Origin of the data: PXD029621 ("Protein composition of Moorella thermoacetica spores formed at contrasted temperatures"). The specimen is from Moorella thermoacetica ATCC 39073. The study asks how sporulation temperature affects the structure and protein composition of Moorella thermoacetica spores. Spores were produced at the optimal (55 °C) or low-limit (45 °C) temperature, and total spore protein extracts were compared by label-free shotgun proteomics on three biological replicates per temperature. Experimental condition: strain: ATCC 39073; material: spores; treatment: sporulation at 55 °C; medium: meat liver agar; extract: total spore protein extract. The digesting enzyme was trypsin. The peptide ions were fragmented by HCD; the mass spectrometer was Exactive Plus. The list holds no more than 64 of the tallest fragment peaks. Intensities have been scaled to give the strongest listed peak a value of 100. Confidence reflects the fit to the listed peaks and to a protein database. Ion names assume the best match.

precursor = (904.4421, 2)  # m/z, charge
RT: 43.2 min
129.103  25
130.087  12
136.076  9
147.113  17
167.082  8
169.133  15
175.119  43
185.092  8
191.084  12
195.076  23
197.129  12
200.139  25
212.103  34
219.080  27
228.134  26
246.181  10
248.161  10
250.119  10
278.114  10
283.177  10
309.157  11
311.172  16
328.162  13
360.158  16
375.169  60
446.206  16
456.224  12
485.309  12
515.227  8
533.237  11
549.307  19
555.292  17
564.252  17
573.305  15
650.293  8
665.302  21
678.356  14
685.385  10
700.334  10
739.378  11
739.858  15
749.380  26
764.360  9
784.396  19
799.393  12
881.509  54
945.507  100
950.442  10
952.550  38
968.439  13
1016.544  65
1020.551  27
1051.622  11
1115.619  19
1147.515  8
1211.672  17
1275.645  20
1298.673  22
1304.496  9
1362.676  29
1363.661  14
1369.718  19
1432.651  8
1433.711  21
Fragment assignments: 147.113 y1, 246.181 y2, 549.307 y5, 749.380 y7, 945.507 y9, 1016.544 y10, 1115.619 y11, 1275.645 y12, 1362.676 y13, 1433.711 y14, 228.134 b2, 375.169 b3, 446.206 b4, 533.237 b5, 129.103 y1-H2O, 130.087 y1-NH3, 485.309 y5-CH4SO, 685.385 y7-CH4SO, 881.509 y9-CH4SO, 952.550 y10-CH4SO, 1298.673 y13-CH4SO, 1369.718 y14-CH4SO, 311.172 b3-CH4SO, 515.227 b5-H2O, 200.139 a2
Call: NLM(ox)ASC(cam)VAPVAEGM(ox)VVK
Conf.: confident
Other contenders: none
PTMs: oxidation on M3, carbamidomethylation on C6 and oxidation on M14
Calculated monoisotopic mass: 1806.8678 Da
Intensity explained: 55%
Bonds covered: 11 of 16
Observed mass: 1806.870 Da